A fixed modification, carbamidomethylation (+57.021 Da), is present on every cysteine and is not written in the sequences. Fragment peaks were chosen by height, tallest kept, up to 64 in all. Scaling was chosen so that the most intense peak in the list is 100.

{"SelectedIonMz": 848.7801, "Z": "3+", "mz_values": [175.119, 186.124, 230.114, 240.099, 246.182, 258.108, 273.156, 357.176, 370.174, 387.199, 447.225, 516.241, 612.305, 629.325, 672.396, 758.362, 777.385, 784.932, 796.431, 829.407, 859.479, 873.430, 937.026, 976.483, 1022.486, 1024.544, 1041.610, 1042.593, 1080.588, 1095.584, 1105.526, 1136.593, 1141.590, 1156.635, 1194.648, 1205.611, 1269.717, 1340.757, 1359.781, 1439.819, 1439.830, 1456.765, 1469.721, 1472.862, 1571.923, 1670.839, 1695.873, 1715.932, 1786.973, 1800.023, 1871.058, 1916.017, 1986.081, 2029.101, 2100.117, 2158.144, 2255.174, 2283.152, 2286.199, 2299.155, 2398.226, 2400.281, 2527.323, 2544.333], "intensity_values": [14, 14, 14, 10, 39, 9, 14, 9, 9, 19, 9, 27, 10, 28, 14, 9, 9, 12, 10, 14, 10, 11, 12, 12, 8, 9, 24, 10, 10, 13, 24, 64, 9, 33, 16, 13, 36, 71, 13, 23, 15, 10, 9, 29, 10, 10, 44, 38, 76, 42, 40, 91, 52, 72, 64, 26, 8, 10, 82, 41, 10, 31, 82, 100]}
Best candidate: SGKNELEAFEVALDNVRPTVEVK
Conf.: 99%
Elemental formula: C111H182N30O38 | Mass error: -1.8 ppm | Matched intensity: 59% | Backbone bonds with an ion: 16 of 22 | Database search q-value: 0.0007 | Protein match: Small ribosomal subunit protein uS7 (rpsG, A0A0M3EY70) | Location: 54-76 | Order not shown by the fragments: S1-G2, N15-R17, P18-E21
Matched peaks: 186.124 is internal-GK, 246.182 is y_2, 273.156 is b_3, 357.176 is internal-NEL, 370.174 is b_4-NH3, 387.199 is b_4, 447.225 is internal-AFEV, 516.241 is b_5, 612.305 is b_6-NH3, 629.325 is b_6, 672.396 is y_6, 758.362 is b_7, 784.932 is y_14 2+, 829.407 is b_8, 976.483 is b_9, 1041.610 is y_9, 1105.526 is b_10, 1136.593 is y_20 2+, 1156.635 is y_10, 1269.717 is y_11, 1340.757 is y_12, 1439.819 is y_13, 1715.932 is y_15, 1786.973 is y_16, 1916.017 is y_17, 2029.101 is y_18, 2158.144 is y_19, 2255.174 is y_20-NH3, 2299.155 is b_21, 2398.226 is b_22, 2400.281 is y_21, 2544.333 is precursor

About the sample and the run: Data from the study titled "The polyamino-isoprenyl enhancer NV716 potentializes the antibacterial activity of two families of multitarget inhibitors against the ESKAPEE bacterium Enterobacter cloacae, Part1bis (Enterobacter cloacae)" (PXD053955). The sample was taken from Enterobacter cloacae. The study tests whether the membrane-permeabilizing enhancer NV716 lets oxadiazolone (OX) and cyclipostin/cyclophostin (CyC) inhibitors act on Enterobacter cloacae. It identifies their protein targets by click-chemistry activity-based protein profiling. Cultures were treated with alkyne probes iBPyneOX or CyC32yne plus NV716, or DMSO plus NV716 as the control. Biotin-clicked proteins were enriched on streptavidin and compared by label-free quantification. Experimental condition: strain: ATCC 23355; material: cell lysate; extract: streptavidin enrichment of click-labelled proteins. Proteins were cut into peptides with trypsin. Data acquired on Q Exactive Plus. Fragment m/z values are singly charged equivalents where a charge could be assigned, and as recorded otherwise.